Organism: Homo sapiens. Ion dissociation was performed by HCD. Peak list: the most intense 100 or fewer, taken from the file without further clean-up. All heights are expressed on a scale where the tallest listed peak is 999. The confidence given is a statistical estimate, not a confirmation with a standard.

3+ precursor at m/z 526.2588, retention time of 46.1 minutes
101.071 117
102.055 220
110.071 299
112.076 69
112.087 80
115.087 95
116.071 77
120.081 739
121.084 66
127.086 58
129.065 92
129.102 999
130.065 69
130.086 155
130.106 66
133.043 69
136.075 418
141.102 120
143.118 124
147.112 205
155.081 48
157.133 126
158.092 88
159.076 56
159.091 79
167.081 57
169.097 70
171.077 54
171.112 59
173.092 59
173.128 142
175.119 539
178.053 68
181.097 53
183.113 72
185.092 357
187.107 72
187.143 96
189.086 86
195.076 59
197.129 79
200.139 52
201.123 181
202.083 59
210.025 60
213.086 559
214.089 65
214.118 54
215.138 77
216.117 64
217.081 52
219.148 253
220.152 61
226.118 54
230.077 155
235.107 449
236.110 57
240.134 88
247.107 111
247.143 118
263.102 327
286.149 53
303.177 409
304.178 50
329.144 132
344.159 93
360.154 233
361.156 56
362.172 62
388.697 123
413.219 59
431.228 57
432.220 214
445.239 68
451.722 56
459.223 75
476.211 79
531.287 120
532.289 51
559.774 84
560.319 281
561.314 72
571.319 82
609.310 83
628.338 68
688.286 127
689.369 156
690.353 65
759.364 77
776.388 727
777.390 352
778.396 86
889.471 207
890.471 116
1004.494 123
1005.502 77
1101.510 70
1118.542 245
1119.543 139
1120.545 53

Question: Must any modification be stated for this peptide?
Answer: No, none.

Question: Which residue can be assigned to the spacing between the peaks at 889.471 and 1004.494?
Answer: A difference of 115.023 is observed; it matches aspartate (D), residue mass 115.027.

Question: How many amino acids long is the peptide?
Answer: Residue count: 13.

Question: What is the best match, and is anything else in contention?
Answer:
  PDFVNDISEKEQR	high

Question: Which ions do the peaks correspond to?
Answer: 101.071 (imm Q) | 102.055 (imm E) | 112.087 (imm R-NH3) | 120.081 (imm F) | 121.084 (imm F M+1) | 158.092 (y1-NH3) | 173.128 (internal IS-CO) | 175.119 (y1) | 183.113 (internal IS-H2O) | 185.092 (a2) | 189.086 (internal SE-CO) | 195.076 (b2-H2O) | 201.123 (internal IS) | 202.083 (internal ND-CO) | 213.086 (b2) | 214.089 (b2 M+1) | 214.118 (internal VN) | 217.081 (internal SE) | 219.148 (internal FV-CO) | 220.152 (internal FV-CO M+1) | 230.077 (internal ND) | 235.107 (internal DF-CO) | 236.110 (internal DF-CO M+1) | 247.143 (internal FV) | 263.102 (internal DF) | 286.149 (y2-NH3) | 303.177 (y2) | 304.178 (y2 M+1) | 329.144 (internal VND) | 360.154 (b3) | 361.156 (b3 M+1) | 362.172 (internal DFV) | 388.697 (y6++) | 431.228 (a4) | 432.220 (y3) | 445.239 (y7++) | 459.223 (b4) | 476.211 (internal DFVN) | 559.774 (y9++) | 560.319 (y4) | 609.310 (y10++) | 688.286 (b6) | 759.364 (y6-NH3) | 776.388 (y6) | 777.390 (y6 M+1) | 778.396 (y6 M+2) | 889.471 (y7) | 890.471 (y7 M+1) | 1004.494 (y8) | 1005.502 (y8 M+1) | 1101.510 (y9-NH3) | 1118.542 (y9) | 1119.543 (y9 M+1) | 1120.545 (y9 M+2)